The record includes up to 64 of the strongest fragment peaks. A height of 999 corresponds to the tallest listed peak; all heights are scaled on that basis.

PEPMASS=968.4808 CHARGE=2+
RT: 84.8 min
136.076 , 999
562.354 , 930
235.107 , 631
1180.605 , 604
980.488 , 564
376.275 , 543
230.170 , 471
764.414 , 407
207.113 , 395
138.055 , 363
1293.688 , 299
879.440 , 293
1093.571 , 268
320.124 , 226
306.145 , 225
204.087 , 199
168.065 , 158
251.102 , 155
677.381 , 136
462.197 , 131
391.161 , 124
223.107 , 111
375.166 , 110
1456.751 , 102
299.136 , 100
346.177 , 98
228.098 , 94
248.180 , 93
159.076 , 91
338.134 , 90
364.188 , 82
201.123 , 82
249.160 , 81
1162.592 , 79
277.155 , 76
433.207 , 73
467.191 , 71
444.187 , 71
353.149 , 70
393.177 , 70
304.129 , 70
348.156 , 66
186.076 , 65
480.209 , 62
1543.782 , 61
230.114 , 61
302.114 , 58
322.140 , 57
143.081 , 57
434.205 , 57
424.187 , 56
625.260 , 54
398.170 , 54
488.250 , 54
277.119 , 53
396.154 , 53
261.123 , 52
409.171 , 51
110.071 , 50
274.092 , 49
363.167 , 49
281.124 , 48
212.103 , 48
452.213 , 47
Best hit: YAASSYLSLTDSDWK[TMT6plex]
Chance of being right: 0.99
Alternatives: none close
Modified residues: a TMT 6/10/11-plex tag on K15; Chemical formula: C85[13C]4H131N18[15N]O29; Monoisotopic mass: 1934.9465 Da; Mass error: +0.3 ppm; Cleavages seen: 13 of 14; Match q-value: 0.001
Fragment matches: 136.076 is imm. Y, 143.081 is AA internal, 159.076 is AS internal, 201.123 is LS internal, 207.113 is a2, 212.103 is AAS-H2O internal, 223.107 is SY-CO internal, 230.114 is AAS internal, 230.170 is intact tag, 235.107 is b2, 249.160 is YL-CO internal, 251.102 is SY internal, 277.155 is YL internal, 302.114 is DW internal, 306.145 is b3, 320.124 is SSY-H2O internal, 338.134 is SSY internal, 346.177 is SYL-H2O internal, 364.188 is SYL internal, 375.166 is b4-H2O, 376.275 is y1, 393.177 is b4, 409.171 is ASSY internal, 452.213 is a5, 462.197 is b5-H2O, 480.209 is b5, 562.354 is y2, 625.260 is b6-H2O, 677.381 is y3, 764.414 is y4, 879.440 is y5, 980.488 is y6, 1093.571 is y7, 1162.592 is y8-H2O, 1180.605 is y8, 1293.688 is y9, 1456.751 is y10, 1543.782 is y11

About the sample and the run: Organism: Bos taurus. Serum proteins (35 µg) reduced with DTT, alkylated with iodoacetamide, acetone-precipitated, trypsin-digested, TMT sixplex labelled with pooled internal standard; nanoLC on C18 50 cm column, 120 min gradient, Q Exactive DDA. Conditions of this sample: material: serum; time: 12-24 h after calving; mixed groups: retained placenta and physiologic puerperium samples plus pooled internal standard. Proteins were cut into peptides with trypsin. The experiment used Q Exactive as its mass spectrometer.